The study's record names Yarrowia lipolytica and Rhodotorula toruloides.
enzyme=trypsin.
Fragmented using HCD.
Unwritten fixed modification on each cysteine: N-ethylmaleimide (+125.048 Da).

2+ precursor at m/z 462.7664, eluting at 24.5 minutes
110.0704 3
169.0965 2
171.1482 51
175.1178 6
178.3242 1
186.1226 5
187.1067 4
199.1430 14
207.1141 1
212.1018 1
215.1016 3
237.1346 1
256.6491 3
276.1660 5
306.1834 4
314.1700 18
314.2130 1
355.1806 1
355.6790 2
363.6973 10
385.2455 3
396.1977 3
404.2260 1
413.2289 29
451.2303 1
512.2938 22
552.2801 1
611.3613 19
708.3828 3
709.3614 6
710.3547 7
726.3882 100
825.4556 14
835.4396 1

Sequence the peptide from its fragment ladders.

Precursor record: m/z 462.7664 | charge 2+ | neutral mass 923.518 Da.

y ladder, read from the C-terminal end, beginning with water plus a proton (19.018):
y1 175.1178: +156.1000 = R
y2 276.1660: +101.0482 = T
y3 413.2289: +137.0629 = H
y4 512.2938: +99.0649 = V
y5 611.3613: +99.0675 = V
y6 726.3882: +115.0269 = D
y7 825.4556: +99.0674 = V
The last y ion falls 99.07 short of MH+, which corresponds to V

b series, N-terminal end first, starting from the mass of a proton (1.007):
b2 199.1430: +198.1357 = a mass that would fit V + V
b3 314.1700: +115.0270 = D

Spectrum assigned to VVDVVHTR (calc. 923.519 Da).

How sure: confident
Matched peaks: 175.1178 y1, 276.1660 y2, 413.2289 y3, 512.2938 y4, 256.6491 y4(2+), 611.3613 y5, 306.1834 y5(2+), 726.3882 y6, 363.6973 y6(2+), 825.4556 y7, 199.1430 b2, 314.1700 b3, 396.1977 y3-NH3, 708.3828 y6-H2O, 709.3614 y6-NH3, 355.1806 y6-NH3(2+), 404.2260 y7-H2O(2+), 171.1482 a2, 187.1067 VD-CO internal, 215.1016 VD internal, 237.1346 VH internal, 451.2303 DVVH internal, 110.0704 imm(H)